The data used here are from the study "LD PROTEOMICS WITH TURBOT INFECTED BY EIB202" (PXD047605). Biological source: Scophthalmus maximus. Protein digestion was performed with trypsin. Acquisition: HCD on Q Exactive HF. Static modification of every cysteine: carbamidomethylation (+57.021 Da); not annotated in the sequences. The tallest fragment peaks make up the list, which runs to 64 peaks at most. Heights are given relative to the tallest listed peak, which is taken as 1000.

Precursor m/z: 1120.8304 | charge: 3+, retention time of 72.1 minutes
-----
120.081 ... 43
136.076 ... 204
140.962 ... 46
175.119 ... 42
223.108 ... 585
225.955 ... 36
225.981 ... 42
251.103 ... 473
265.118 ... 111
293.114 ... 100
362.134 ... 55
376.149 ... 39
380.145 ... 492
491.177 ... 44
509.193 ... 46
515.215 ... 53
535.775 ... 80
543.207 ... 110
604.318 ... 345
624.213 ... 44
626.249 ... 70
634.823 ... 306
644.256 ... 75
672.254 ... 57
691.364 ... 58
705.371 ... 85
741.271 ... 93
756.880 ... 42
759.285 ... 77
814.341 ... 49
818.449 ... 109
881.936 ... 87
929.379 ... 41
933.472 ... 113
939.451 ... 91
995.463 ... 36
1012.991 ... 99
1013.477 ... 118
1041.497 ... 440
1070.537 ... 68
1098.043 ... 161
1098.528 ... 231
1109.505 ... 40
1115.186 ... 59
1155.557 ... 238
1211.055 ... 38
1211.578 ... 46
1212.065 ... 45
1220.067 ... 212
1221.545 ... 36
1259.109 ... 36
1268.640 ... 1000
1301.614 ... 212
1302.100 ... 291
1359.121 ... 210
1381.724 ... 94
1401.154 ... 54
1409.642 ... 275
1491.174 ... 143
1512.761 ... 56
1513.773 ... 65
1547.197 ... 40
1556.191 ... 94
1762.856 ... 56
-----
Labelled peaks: 175.12 is y1 +R, 604.32 is y5, 705.37 is y6 +T, 818.45 is y7 +L, 933.47 is y8 +D, 1070.54 is y9 +H, 535.78 is y9 2+, 1268.64 is y11 +PT, 634.82 is y11 2+, 1381.72 is y12 +I, 691.36 is y12 2+, 1512.76 is y13 +M, 756.88 is y13 2+, 1762.86 is y15 +SY, 881.94 is y15 2+, 939.45 is y16 2+ +D, 1012.99 is y17 2+ +F, 1041.50 is y18 2+ +G, 1098.04 is y19 2+ +L, 1155.56 is y20 2+ +D, 1220.07 is y21 2+ +E, 1301.61 is y22 2+ +Y, 1359.12 is y23 2+ +D, 1409.64 is y24 2+ +T, 1491.17 is y25 2+ +Y, 251.10 is b2 +SY, 380.15 is b3 +E, 543.21 is b4 +Y, 644.26 is b5 +T, 759.29 is b6 +D, 1211.06 is y21-H2O 2+, 1547.20 is y26-NH3 2+, 362.13 is b3-H2O, 626.25 is b5-H2O, 741.27 is b6-H2O, 223.11 is a2, 515.22 is a4, 265.12 is YT internal, 293.11 is YE internal, 120.08 is Imm-F, 136.08 is Imm-Y, 1513.77 is y13 iso1
Possible sequences:
* SYEYTDYEDLGFDSYMIPTHDLTPGQFR 99%
Modifications: none
Theoretical neutral mass: 3359.4605 Da
Error: +2.6 ppm
Share of listed intensity explained: 83%
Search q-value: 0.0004
Precursor neutral mass: 3359.469 Da
Specificity: one end was not made by the enzyme